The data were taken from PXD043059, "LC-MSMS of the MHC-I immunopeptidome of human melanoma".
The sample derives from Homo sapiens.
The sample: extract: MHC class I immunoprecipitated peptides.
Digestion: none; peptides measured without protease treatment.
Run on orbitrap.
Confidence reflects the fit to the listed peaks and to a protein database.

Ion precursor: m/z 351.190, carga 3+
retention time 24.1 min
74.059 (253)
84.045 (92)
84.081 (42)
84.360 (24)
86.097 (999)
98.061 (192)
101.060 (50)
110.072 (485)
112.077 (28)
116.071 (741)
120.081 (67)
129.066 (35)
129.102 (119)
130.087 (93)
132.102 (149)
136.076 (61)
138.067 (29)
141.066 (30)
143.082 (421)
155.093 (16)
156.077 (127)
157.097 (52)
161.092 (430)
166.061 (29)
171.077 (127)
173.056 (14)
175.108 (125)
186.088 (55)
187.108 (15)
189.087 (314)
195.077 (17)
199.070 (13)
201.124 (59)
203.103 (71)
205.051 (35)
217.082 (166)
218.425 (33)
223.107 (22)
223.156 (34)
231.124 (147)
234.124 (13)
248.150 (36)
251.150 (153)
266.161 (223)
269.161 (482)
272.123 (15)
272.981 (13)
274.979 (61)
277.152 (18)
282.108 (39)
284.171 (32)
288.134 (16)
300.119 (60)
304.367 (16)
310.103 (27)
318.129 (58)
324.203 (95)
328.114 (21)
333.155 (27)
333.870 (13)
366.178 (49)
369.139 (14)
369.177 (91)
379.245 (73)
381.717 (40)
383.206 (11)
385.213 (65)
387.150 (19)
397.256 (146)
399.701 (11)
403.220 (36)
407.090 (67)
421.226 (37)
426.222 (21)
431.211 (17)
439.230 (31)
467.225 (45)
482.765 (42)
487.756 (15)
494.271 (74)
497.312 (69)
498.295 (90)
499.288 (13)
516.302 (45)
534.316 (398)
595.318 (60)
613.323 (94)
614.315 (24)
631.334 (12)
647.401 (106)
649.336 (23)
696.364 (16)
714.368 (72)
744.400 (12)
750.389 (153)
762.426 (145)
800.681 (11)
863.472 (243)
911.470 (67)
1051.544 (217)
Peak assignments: 132.10 (y1+ +L) | 269.16 (y2+ +H) | 397.26 (y3+ +K) | 534.32 (y4+ +H) | 647.40 (y5+ +I) | 324.20 (y5++) | 762.43 (y6+ +D) | 381.72 (y6++) | 863.47 (y7+ +T) | 482.77 (y8++ +T) | 189.09 (b2+ +ST) | 251.15 (y2-H2O+) | 379.25 (y3-H2O+) | 516.30 (y4-H2O+) | 171.08 (b2-H2O+) | 272.12 (b3-H2O+) | 387.15 (b4-H2O+) | 161.09 (a2+) | 175.11 (internal TT-CO) | 199.07 (internal TD-H2O) | 203.10 (internal TT) | 217.08 (internal TD) | 266.16 (internal HK) | 300.12 (internal TTD-H2O) | 318.13 (internal TTD) | 366.18 (internal DIH) | 403.22 (internal HKH) | 431.21 (internal TTDI) | 467.23 (internal TDIH) | 494.27 (internal DIHK) | 74.06 (imm(T)) | 84.08 (imm(K-NH3)) | 86.10 (imm(L/I)) | 110.07 (imm(H))
Matches:
1) STTDIHKHL - firm, 99%
Mods: none
Chemical formula: C45H74N14O15
Calculated mass: 1050.5458 Da
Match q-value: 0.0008
Source protein: Glycogenin-2 (GYG2, O15488)
Neutral mass: 1050.548 Da